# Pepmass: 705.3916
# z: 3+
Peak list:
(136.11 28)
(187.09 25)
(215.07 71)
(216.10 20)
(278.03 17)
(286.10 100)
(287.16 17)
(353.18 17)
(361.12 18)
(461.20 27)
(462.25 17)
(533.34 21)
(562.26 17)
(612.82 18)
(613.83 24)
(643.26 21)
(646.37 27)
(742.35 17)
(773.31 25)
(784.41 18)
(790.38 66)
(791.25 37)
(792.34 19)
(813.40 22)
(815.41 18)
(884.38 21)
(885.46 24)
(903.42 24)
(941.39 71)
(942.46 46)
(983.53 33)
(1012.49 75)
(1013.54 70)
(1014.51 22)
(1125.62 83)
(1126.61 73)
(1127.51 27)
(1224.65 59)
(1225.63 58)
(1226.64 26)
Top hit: VDALYNTIVIAGTHLASSIR
Conf.: firm, 99%
Modified residues: none
Formula: C94H156N26O29
Calculated mass: 2113.1532 Da
Precursor mass error: -0.1 ppm
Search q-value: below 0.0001
From protein: UDP-glucose/GDP-mannose dehydrogenase (Tery_2267, Q112S9)
Position in protein: 183-202
Protein's organism: Trichodesmium erythraeum
Stretches of unproven order: V1-D2, L4-Y5, N6-I8, T13-H14, S17-R20
What each peak is:
136.11,imm(Y)
187.09,a2
215.07,b2
286.10,b3
462.25,y4
533.34,y5
562.26,b5
612.82,y12²⁺
646.37,y6
884.38,y8
941.39,y9
942.46,y9 iso1
1012.49,y10
1125.62,y11
1126.61,y11 iso1
1224.65,y12

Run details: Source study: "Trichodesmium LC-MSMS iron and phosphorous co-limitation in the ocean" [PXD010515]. Sample source (organism): Trichodesmium erythraeum IMS101. The sample: strain: IMS101. Digested with trypsin. Note that the instrument was Orbitrap Fusion. The fragment scans are low resolution (about ±0.5 m/z).